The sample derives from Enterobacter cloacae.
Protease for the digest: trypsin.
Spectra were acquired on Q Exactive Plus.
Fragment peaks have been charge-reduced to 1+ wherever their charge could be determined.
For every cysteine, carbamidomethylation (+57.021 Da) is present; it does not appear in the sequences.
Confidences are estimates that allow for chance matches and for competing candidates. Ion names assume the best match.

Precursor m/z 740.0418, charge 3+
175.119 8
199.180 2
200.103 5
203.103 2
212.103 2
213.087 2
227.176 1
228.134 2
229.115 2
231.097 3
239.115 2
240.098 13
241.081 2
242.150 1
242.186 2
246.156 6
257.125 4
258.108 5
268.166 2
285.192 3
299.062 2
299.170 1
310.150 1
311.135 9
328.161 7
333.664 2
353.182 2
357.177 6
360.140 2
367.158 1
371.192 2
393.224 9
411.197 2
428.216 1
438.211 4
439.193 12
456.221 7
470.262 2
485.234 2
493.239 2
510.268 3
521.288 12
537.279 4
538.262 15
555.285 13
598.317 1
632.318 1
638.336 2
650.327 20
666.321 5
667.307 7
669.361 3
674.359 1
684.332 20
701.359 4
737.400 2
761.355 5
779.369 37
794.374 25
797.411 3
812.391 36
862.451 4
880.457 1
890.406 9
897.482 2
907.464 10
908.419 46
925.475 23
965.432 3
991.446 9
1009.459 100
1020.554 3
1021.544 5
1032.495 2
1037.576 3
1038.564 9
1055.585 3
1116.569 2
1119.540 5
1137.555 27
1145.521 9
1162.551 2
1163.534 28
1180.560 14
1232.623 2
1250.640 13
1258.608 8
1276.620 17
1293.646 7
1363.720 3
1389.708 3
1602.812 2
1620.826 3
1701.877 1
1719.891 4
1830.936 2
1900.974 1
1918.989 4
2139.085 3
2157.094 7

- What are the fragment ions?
  y(1)+ +R at 175.119, y(2)+ +A at 246.156, y(3)+ +F at 393.224, y(4)+ +Q at 521.288, y(5)+ +E at 650.327, y(6)+ +E at 779.369, y(7)+ +E at 908.419, y(8)+ +T at 1009.459, y(9)+ +K(carb) at 1180.560, y(10)+ +L at 1293.646, b(2)+ +QQ at 257.125, b(3)+ +A at 328.161, b(4)+ +Q at 456.221, b(5)+ +V at 555.285, b(6)+ +E at 684.332, b(7)+ +Q at 812.391, b(8)+ +I at 925.475, b(9)+ +L at 1038.564, y(5)-H2O+ at 632.318, y(6)-H2O+ at 761.355, y(7)-H2O+ at 890.406, y(8)-H2O+ at 991.446, y(9)-H2O+ at 1162.551, y(9)-NH3+ at 1163.534, y(10)-NH3+ at 1276.620, y(11)-NH3+ at 1389.708, b(2)-H2O+ at 239.115, b(2)-NH3+ at 240.098, b(3)-H2O+ at 310.150, b(3)-NH3+ at 311.135, b(4)-H2O+ at 438.211, b(4)-NH3+ at 439.193, b(5)-H2O+ at 537.279, b(5)-NH3+ at 538.262, b(6)-H2O+ at 666.321, b(6)-NH3+ at 667.307, b(7)-H2O+ at 794.374, b(8)-H2O+ at 907.464, b(9)-H2O+ at 1020.554, a(8)+ at 897.482, internal-IL-CO at 199.180, internal-QA at 200.103, internal-TE-CO at 203.103, internal-TE-H2O at 213.087, internal-IL at 227.176, internal-QV at 228.134, internal-TE at 231.097, internal-QI at 242.150, internal-EQ at 258.108, internal-LK(carb) at 285.192, internal-AQV at 299.170, internal-EQI-H2O at 353.182, internal-QVE at 357.177, internal-TEE at 360.140, internal-EQI at 371.192, internal-AQVE at 428.216, internal-VEQI at 470.262, internal-QVEQ at 485.234

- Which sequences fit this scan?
  QQAQVEQILK(carb)TEEEQFAR [0.90]